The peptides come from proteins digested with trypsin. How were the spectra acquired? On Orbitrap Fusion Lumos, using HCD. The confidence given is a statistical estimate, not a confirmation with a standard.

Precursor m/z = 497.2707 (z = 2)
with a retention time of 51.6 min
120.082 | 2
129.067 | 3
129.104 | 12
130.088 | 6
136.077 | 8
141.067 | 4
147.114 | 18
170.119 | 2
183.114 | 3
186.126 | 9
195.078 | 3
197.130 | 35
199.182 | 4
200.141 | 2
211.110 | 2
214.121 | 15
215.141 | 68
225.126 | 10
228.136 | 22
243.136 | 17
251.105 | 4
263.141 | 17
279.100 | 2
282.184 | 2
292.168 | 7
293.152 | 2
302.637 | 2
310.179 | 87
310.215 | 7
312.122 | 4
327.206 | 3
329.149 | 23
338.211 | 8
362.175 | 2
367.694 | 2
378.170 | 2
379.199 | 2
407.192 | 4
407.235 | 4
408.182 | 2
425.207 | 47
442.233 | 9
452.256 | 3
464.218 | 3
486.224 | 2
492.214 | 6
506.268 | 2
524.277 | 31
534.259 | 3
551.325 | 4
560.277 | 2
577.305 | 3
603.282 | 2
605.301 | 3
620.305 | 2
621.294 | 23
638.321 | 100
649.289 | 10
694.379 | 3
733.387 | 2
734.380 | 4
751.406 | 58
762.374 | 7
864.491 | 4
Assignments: 129.10 is y1-H2O; 130.09 is y1-NH3; 136.08 is Y immonium; 147.11 is y1; 186.13 is internal NV-CO; 200.14 is internal IN-CO; 214.12 is internal NV; 215.14 is a2; 225.13 is b2-H2O; 228.14 is internal IN; 243.14 is b2; 251.11 is internal DY-CO; 279.10 is internal DY; 292.17 is y2-H2O; 293.15 is y2-NH3; 310.18 is y2; 327.21 is internal INV; 329.15 is internal NVD; 338.21 is b3-H2O; 367.69 is y6-NH3^2; 378.17 is internal VDY; 407.19 is y3-H2O; 408.18 is y3-NH3; 425.21 is y3; 442.23 is internal INVD; 452.26 is b4-H2O; 492.21 is internal NVDY; 506.27 is y4-H2O; 524.28 is y4; 551.33 is b5-H2O; 620.31 is y5-H2O; 621.29 is y5-NH3; 638.32 is y5; 734.38 is y6-NH3; 751.41 is y6; 864.49 is y7
Candidate peptides:
1. ELINVDYK [99%]
Modifications: none
Theoretical neutral mass: 992.5179 Da
Explained intensity: 82%
Bonds covered: 7 of 7
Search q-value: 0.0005
Order not shown by the fragments: none